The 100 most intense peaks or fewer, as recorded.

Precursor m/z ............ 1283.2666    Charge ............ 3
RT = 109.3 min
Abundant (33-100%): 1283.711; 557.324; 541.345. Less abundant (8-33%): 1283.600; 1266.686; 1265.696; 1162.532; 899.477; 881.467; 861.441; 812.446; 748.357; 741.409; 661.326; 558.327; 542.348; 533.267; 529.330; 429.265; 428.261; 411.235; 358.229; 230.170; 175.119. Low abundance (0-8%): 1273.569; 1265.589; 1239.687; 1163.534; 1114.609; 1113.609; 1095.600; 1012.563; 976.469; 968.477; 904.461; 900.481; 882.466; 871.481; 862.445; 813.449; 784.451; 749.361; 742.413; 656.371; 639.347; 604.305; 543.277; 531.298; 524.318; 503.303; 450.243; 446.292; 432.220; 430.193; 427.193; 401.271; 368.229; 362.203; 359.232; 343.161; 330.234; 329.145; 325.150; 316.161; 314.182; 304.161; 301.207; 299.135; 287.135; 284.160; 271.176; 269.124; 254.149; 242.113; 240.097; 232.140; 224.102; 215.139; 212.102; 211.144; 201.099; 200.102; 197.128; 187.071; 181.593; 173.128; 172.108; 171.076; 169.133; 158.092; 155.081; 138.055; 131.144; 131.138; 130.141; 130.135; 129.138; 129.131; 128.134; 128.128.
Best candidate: (+229.16)-QAQPSASLTLGEGAESPGSGQSC(+57.02)QQGEDLSGATQER, probability 0.99
Modifications: a TMT 6/10/11-plex tag on the N-terminus and carbamidomethylation on C23 | Formula: C151[13C]4H252N47[15N]O64S | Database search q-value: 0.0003 | Observed mass: 3846.778 Da | Order not fixed by the main ion series: P4-S5, L10-Q25, G26-E27
Labelled peaks:
128.128 reporter ion
128.134 reporter ion
129.131 reporter ion
129.138 reporter ion
130.135 reporter ion
130.141 reporter ion
131.138 reporter ion
131.144 reporter ion
155.081 int PG
158.092 y1-NH3
172.108 int AQ-CO
175.119 y1
187.071 int GE
197.128 int LT-H2O
200.102 int AQ
215.139 int LT
224.102 int SPG-H2O
230.170 whole tag
242.113 int SPG
287.135 y2-NH3
299.135 int PGSG
304.161 y2
329.145 int SPGS
330.234 a1
343.161 int PSAS
358.229 b1
359.232 b1 isotope
401.271 a2
427.193 int PGSGQ
429.265 b2
430.193 int ATQE
432.220 y3
529.330 a3
533.267 y4
557.324 b3
558.327 b3 isotope
604.305 y5
661.326 y6
741.409 b5
742.413 b5 isotope
748.357 y7
749.361 y7 isotope
784.451 a6
812.446 b6
813.449 b6 isotope
861.441 y8
862.445 y8 isotope
871.481 a7
881.467 b7-H2O
882.466 b7-H2O isotope
899.477 b7
900.481 b7 isotope
976.469 y9
1012.563 b8
1095.600 b9-H2O
1113.609 b9
1114.609 b9 isotope
1162.532 y11
1163.534 y11 isotope
1265.696 b11-H2O
1266.686 b11-NH3
1273.569 y12-NH3

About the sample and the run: The sample was sourced from Sus scrofa domesticus. The sample: material: lung tissue; tmt mix: control and hydrogen sulfide inhalation lung samples; fraction: fraction 4. The proteins underwent trypsin digestion. Instrument: Orbitrap Fusion Lumos; fragmentation: HCD.